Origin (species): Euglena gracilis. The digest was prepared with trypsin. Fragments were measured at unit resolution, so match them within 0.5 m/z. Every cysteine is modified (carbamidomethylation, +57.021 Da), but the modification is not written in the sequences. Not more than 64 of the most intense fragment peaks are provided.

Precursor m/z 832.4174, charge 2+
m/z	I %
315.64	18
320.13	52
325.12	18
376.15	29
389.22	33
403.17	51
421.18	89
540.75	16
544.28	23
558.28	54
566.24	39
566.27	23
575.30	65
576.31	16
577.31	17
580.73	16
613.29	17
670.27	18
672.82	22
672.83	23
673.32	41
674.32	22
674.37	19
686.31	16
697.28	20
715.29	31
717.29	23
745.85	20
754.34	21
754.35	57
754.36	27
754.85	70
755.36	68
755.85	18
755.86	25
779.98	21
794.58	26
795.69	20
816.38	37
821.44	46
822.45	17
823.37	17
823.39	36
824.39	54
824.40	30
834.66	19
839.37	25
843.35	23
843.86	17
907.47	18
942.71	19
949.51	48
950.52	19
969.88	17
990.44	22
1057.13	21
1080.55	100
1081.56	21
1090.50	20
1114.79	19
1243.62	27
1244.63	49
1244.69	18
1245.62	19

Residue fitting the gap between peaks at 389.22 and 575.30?
The residue mass of tryptophan (W) is 186.08, which matches the gap of 186.08.

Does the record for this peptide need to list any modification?
No.

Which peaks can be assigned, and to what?
389.22 y3
575.30 y4
674.37 y5
821.44 y6
949.51 y7
1080.55 y8
540.75 y8²⁺
1243.62 y9
673.32 y10²⁺
754.85 y11²⁺
320.13 b3
421.18 b4
715.29 b6
843.35 b7
990.44 b8
558.28 y4-NH3
403.17 b4-H2O
566.24 b5-H2O
697.28 b6-H2O
823.39 prec-H2O²⁺
824.39 prec-NH3²⁺
576.31 y4+i
822.45 y6+i
950.52 y7+i
1081.56 y8+i

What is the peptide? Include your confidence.
- GVYTYMQFVWNKK (secure)

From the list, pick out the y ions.
y3, y4, y5, y6, y7, y8, y9, y10 and y11.

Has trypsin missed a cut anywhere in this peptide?
1, located after K12.

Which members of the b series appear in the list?
b3, b4, b6, b7 and b8.